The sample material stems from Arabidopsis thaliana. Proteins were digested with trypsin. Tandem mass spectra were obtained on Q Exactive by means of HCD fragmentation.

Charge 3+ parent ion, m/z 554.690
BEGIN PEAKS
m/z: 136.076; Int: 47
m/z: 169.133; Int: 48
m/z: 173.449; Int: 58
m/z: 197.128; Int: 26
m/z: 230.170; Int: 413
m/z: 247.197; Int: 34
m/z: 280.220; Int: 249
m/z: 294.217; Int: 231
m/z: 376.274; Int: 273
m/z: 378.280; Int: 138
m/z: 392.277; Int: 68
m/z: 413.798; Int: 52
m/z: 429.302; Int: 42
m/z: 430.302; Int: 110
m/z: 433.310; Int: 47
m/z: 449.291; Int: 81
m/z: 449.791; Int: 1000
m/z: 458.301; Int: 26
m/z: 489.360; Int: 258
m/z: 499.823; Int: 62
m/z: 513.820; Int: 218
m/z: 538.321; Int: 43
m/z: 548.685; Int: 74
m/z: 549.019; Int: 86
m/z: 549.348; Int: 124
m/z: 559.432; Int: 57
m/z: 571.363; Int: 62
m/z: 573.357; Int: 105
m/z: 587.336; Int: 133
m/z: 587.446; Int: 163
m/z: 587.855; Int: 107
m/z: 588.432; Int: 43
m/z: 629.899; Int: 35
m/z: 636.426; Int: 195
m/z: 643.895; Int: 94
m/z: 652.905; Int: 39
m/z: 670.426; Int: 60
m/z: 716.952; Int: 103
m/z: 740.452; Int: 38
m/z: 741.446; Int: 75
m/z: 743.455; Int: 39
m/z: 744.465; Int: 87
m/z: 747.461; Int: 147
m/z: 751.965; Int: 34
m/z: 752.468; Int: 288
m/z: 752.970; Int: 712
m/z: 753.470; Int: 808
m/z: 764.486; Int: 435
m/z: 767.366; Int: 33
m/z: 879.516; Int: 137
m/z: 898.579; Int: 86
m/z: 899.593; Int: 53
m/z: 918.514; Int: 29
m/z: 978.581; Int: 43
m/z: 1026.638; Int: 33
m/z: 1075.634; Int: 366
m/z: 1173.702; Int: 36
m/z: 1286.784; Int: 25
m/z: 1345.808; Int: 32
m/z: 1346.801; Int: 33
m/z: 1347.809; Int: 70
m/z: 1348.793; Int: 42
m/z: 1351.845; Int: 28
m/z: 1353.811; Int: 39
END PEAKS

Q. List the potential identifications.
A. [TMT6plex]-K[TMT6plex]PVDQFLK[TMT6plex], 99%

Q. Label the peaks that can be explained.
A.
m/z 169.133: PV-CO internal
m/z 197.128: PV internal
m/z 230.170: tag ion
m/z 294.217: b1++
m/z 376.274: y1
m/z 392.277: b3++
m/z 449.791: b4++
m/z 489.360: y2
m/z 513.820: b5++
m/z 538.321: y7++
m/z 548.685: precursor-H2O+++
m/z 549.019: precursor-NH3+++
m/z 559.432: a1
m/z 636.426: y3
m/z 643.895: b7++
m/z 747.461: y4-NH3
m/z 764.486: y4
m/z 879.516: y5
m/z 898.579: b4
m/z 978.581: y6
m/z 1026.638: b5
m/z 1075.634: y7
m/z 1173.702: b6
m/z 1286.784: b7